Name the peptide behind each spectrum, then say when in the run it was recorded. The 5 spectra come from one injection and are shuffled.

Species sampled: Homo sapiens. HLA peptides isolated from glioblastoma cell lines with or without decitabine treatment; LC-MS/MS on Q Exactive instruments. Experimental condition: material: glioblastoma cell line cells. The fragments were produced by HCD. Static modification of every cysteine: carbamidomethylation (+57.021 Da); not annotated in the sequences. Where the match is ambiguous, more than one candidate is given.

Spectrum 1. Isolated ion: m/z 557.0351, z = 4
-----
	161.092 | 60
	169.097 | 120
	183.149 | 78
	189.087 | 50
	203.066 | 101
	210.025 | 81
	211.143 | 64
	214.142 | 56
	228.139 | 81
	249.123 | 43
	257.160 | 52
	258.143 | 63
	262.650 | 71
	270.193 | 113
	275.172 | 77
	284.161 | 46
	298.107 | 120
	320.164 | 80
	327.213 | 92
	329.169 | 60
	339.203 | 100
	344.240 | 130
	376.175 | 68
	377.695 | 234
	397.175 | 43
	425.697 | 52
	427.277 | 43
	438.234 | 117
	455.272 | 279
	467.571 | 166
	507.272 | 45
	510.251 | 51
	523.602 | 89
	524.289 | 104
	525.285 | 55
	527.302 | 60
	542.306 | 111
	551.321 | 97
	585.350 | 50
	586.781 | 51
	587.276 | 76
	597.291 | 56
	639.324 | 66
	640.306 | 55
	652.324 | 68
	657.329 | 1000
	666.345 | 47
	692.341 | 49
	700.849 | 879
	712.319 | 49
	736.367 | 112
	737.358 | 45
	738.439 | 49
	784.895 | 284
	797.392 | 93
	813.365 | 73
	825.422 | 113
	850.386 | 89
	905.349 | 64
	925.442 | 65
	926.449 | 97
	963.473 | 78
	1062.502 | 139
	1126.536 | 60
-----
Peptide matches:
- RLGQSDPAPLQHQMDIYQK - secure
Explained peaks:
m/z 657.329: b_6+
m/z 700.849: y_11++
m/z 784.895: y_13++
m/z 455.272: b_4+
m/z 377.695: b_7++
m/z 467.571: y_11+++
m/z 1062.502: y_8+
m/z 169.097: internal PA
m/z 438.234: y_3+
m/z 270.193: b_2+
m/z 825.422: b_8+
m/z 736.367: y_12++
m/z 542.306: b_5+
m/z 524.289: b_5-H2O+
m/z 203.066: internal SD
m/z 339.203: internal PLQ
m/z 551.321: y_4+
m/z 797.392: y_6+
m/z 327.213: b_3+
m/z 523.602: y_13+++
m/z 228.139: b_4++
m/z 320.164: b_6-H2O++
m/z 183.149: internal PL-CO
m/z 275.172: y_2+
m/z 587.276: y_9-NH3++
m/z 262.650: b_5-H2O++
m/z 652.324: y_10++
m/z 639.324: b_6-H2O+
m/z 925.442: y_7+
m/z 211.143: internal PL
m/z 258.143: y_2-NH3+
m/z 329.169: b_6++
m/z 640.306: b_6-NH3+
m/z 257.160: y_2-H2O+
m/z 586.781: y_9-H2O++
m/z 692.341: y_11-NH3++
m/z 666.345: y_5+
m/z 737.358: b_7-NH3+
m/z 427.277: a_4+
Eluted at 75.9 min

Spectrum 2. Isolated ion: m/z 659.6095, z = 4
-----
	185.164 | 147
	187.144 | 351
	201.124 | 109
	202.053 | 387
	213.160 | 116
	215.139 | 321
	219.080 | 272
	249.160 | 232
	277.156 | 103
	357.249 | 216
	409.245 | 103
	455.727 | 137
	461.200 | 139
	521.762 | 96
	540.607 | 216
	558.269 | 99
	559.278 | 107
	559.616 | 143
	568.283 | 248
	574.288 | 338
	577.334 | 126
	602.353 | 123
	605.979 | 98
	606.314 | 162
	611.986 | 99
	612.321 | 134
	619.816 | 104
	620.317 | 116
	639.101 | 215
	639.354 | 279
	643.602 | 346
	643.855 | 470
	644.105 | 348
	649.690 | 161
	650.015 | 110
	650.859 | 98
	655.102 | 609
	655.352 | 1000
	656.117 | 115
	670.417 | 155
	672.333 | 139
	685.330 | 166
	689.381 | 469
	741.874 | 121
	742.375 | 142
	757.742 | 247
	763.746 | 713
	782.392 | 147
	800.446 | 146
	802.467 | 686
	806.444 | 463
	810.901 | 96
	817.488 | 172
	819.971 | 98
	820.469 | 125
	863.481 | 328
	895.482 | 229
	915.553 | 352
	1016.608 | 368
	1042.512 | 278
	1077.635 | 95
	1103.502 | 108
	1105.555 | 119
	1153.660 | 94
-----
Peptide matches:
- AM[Oxidation]KPVETHSLQMLHTILSTGSPLK - secure
Explained peaks:
m/z 655.352: y_18+++
m/z 763.746: y_21+++
m/z 802.467: y_8+
m/z 655.102: parent-H2O++++
m/z 643.855: parent-CH4SO++++ 13C
m/z 689.381: y_7+
m/z 806.444: y_22+++
m/z 1016.608: y_10+
m/z 915.553: y_9+
m/z 187.144: internal TI-CO
m/z 644.105: parent-CH4SO++++ 13C2
m/z 643.602: parent-CH4SO++++
m/z 574.288: b_15+++
m/z 863.481: y_16++
m/z 215.139: internal TI
m/z 219.080: b_2+
m/z 540.607: b_14+++
m/z 357.249: y_3+
m/z 685.330: b_12++
m/z 649.690: b_17+++
m/z 742.375: b_13++ 13C
m/z 672.333: b_6+
m/z 455.727: b_8++
m/z 612.321: b_16+++ 13C
m/z 577.334: y_11++
m/z 820.469: y_15++ 13C
m/z 602.353: y_6+
m/z 741.874: b_13++
m/z 620.317: b_11++ 13C
m/z 201.124: internal SL
m/z 619.816: b_11++
m/z 611.986: b_16+++
m/z 819.971: y_15++
m/z 1153.660: y_11+
Eluted at 113.6 min

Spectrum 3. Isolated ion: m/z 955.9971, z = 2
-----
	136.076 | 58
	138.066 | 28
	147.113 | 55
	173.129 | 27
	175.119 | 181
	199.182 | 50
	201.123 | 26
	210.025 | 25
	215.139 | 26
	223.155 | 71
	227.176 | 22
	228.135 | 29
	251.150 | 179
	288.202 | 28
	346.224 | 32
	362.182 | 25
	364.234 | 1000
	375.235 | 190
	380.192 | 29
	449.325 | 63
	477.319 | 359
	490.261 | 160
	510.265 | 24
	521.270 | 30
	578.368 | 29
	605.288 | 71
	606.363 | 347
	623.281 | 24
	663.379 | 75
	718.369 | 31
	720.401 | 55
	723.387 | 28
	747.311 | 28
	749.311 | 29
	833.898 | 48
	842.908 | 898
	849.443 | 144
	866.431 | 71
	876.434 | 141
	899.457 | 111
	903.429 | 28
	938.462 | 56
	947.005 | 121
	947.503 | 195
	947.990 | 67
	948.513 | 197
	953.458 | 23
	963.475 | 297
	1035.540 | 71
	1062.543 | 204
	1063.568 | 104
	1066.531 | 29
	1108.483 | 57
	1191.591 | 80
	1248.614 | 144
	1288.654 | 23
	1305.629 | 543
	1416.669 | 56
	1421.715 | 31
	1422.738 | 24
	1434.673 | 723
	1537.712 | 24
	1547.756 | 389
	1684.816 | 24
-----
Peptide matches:
- ILHIEGGEVSGTIDDSIR - secure
Explained peaks:
m/z 364.234: b_3+
m/z 842.908: y_16++
m/z 1434.673: y_14+
m/z 1305.629: y_13+
m/z 1547.756: y_15+
m/z 477.319: b_4+
m/z 606.363: b_5+
m/z 963.475: y_9+
m/z 1062.543: y_10+
m/z 948.513: b_9+
m/z 375.235: y_3+
m/z 175.119: y_1+
m/z 251.150: internal LH
m/z 490.261: y_4+
m/z 849.443: b_8+
m/z 1248.614: y_12+
m/z 876.434: y_8+
m/z 899.457: y_17++
m/z 1191.591: y_11+
m/z 663.379: b_6+
m/z 223.155: internal LH-CO
m/z 605.288: y_5+
m/z 1035.540: b_10+
m/z 449.325: a_4+
m/z 1416.669: y_14-H2O+
m/z 720.401: b_7+
m/z 199.182: a_2+
m/z 833.898: y_16-H2O++
m/z 346.224: b_3-H2O+
m/z 1421.715: b_14+
m/z 718.369: y_6+
m/z 380.192: internal HIE
m/z 578.368: a_5+
m/z 288.202: y_2+
m/z 173.129: internal SI-CO
m/z 201.123: internal SI
m/z 215.139: internal TI
m/z 362.182: internal HIE-H2O
m/z 1684.816: y_16+
m/z 227.176: b_2+
Eluted at 95.5 min

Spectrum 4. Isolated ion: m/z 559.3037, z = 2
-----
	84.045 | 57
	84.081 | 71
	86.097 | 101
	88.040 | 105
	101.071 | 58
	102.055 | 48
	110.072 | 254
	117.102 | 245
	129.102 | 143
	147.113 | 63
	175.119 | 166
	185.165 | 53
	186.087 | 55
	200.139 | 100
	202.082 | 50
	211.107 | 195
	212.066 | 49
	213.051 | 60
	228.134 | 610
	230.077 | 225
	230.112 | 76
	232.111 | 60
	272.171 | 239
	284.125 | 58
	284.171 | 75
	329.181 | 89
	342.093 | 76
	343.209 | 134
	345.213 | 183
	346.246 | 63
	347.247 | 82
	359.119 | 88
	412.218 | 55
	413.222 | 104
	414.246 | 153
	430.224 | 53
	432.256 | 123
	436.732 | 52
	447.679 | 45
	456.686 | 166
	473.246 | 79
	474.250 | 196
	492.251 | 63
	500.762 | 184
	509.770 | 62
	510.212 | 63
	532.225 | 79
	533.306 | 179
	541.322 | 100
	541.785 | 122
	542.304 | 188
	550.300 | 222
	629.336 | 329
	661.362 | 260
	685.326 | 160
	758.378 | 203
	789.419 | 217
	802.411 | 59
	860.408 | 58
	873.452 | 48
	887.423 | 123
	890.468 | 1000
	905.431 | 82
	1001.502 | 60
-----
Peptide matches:
- VQTQQTGTVR - secure
Explained peaks:
m/z 890.468: y_8+
m/z 228.134: b_2+
m/z 661.362: y_6+
m/z 550.300: parent-H2O++
m/z 789.419: y_7+
m/z 211.107: b_2-NH3+
m/z 500.762: y_9-H2O++
m/z 533.306: y_5+
m/z 175.119: y_1+
m/z 414.246: y_4-H2O+
m/z 432.256: y_4+
m/z 200.139: a_2+
m/z 329.181: b_3+
m/z 230.112: internal QT
m/z 509.770: y_9++
m/z 1001.502: y_9-NH3+
m/z 101.071: immonium Q
m/z 84.045: immonium Q-NH3
m/z 436.732: y_8-H2O++
Eluted at 26.9 min

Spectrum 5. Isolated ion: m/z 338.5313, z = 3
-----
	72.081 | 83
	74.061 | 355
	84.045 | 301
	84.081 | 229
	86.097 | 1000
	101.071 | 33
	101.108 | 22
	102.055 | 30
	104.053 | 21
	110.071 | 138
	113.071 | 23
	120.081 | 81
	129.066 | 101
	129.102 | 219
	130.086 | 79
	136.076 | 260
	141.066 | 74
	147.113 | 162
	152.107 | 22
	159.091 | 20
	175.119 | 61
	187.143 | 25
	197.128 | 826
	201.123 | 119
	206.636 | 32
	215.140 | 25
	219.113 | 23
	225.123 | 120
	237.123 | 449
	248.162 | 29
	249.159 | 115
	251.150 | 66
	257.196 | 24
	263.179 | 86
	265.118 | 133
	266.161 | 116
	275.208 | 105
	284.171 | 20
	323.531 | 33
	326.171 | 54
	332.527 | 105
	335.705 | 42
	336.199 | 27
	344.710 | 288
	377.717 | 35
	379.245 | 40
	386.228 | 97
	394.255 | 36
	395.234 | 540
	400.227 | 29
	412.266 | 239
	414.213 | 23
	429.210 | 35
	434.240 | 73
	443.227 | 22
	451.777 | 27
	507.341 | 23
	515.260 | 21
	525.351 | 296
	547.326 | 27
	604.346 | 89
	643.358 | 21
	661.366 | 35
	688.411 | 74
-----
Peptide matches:
- [Gln->pyro-Glu]-QLTYIHKK - secure
Explained peaks:
m/z 86.097: immonium L/I
m/z 197.128: a_2+
m/z 395.234: y_6++
m/z 237.123: internal TY-CO
m/z 74.061: y_1++
m/z 84.045: a_1+
m/z 525.351: y_4+
m/z 344.710: y_5++
m/z 136.076: immonium Y
m/z 412.266: y_3+
m/z 84.081: immonium K-NH3
m/z 129.102: y_1-H2O+
m/z 147.113: y_1+
m/z 110.071: immonium H
m/z 265.118: internal TY
m/z 225.123: b_2+
m/z 266.161: internal HK
m/z 332.527: parent-H2O+++
m/z 275.208: y_2+
m/z 386.228: y_6-H2O++
m/z 263.179: y_4++
m/z 130.086: y_1-NH3+
m/z 688.411: y_5+
m/z 434.240: b_7++
m/z 251.150: internal IH
m/z 326.171: b_3+
m/z 379.245: internal IHK
m/z 394.255: y_3-H2O+
m/z 101.071: immonium Q
m/z 206.636: y_3++
m/z 451.777: y_7++
m/z 336.199: y_5-NH3++
m/z 187.143: internal LT-CO
m/z 215.140: internal LT
m/z 257.196: y_2-H2O+
m/z 414.213: internal YIH
m/z 507.341: y_4-H2O+
m/z 101.108: immonium K
m/z 515.260: internal TYIH
Eluted at 56.4 min